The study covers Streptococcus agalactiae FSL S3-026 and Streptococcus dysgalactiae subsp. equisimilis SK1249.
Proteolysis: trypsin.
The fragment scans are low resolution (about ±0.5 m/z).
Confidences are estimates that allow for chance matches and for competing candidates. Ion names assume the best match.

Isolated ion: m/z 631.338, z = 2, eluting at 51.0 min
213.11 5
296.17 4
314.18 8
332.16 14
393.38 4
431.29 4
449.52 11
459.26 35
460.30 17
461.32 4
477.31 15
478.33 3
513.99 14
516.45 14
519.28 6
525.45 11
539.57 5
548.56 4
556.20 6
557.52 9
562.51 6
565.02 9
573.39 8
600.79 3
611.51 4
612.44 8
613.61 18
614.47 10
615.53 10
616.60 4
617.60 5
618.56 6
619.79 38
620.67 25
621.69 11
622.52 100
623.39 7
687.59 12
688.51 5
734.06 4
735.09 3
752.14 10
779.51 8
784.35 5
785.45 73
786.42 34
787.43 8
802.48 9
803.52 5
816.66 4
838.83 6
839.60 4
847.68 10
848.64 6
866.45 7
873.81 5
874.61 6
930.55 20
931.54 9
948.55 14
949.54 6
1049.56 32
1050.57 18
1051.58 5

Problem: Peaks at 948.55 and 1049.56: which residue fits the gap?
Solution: Here the gap is 101.01, a match for threonine (T) with its residue mass of 101.05.

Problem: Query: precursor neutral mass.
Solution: That works out to 1260.661 Da: (m/z − 1.00728) × 2.

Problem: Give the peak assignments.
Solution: parent-H2O^2+ = 622.52, y7 = 785.45, b4-H2O = 459.26, y7 M+1 = 786.42, y9 = 1049.56, b8 = 930.55, y9 M+1 = 1050.57, y4 = 460.30, b4 = 477.31, y8 = 948.55, y3 = 332.16, y9-H2O^2+ = 516.45, y9^2+ = 525.45, b10^2+ = 565.02, b7 = 802.48, b8 M+1 = 931.54, y5 = 573.39, y8 M+1 = 949.54, b7 M+1 = 803.52, b2 = 213.11, y4 M+1 = 461.32, y7^2+ = 393.38, b3-H2O = 296.17, b4 M+1 = 478.33

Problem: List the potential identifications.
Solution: VLTYPDLKPTD
How sure: 99%
Alternative assignments: n/a

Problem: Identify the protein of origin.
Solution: Protein B (P09879, Streptococcus agalactiae), residues 142 to 152; the same sequence is also encoded elsewhere (other genes: 4).

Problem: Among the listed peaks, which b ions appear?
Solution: b2, b4, b7, b8 and b10.

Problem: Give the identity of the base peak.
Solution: m/z 622.52 is assigned as parent-H2O^2+, that is, the whole peptide after loss of water.

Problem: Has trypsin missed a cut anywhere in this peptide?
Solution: No missed sites.